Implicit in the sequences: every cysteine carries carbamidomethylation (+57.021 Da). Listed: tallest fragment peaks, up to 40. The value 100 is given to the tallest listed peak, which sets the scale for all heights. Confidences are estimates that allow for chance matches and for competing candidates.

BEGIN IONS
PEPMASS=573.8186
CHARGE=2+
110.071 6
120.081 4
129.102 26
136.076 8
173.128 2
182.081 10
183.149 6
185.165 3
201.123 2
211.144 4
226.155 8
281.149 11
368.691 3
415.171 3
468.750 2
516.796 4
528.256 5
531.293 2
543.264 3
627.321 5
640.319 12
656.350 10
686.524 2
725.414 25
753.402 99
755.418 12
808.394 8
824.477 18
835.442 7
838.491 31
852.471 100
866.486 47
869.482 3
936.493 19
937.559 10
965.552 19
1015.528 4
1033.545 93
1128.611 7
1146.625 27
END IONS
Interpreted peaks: 182.081 [y1], 281.149 [y2], 531.293 [y4], 808.394 [y6], 936.493 [y7], 468.750 [y7++], 1033.545 [y8], 211.144 [b2], 753.402 [b6], 866.486 [b7], 965.552 [b8], 368.691 [b6-NH3++], 183.149 [a2], 838.491 [a7], 937.559 [a8], 1146.625 [prec], 226.155 [internal-PK], 415.171 [internal-YNH], 528.256 [internal-YNHL], 543.264 [internal-KYNH], 640.319 [internal-PKYNH], 110.071 [immonium H], 136.076 [immonium Y]
Likeliest peptide: IPKYNHLVY (confidence 99%)
Mods: none
Chemical formula: C56H83N13O13
Calculated monoisotopic mass: 1145.6233 Da
Precursor mass error: -0.6 ppm
Explained intensity: 65%
Protein match: E3 ubiquitin-protein ligase UBR5 (UBR5, O95071)
Order not fixed by the main ion series: Y4-N5

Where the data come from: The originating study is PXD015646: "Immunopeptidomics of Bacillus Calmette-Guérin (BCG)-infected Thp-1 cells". Conditions of this sample: organism: Homo sapiens infected with Mycobacterium bovis BCG; strain: THP-1; material: macrophage-like cells (PMA-differentiated); treatment: infection with BCG-GFP; extract: HLA class I-bound peptides (W6/32 immunoprecipitation); fraction: pooled odd HPLC fractions. Was there a digestion step? No, the peptides were measured without protease treatment. The peptides were measured on Orbitrap Fusion Lumos.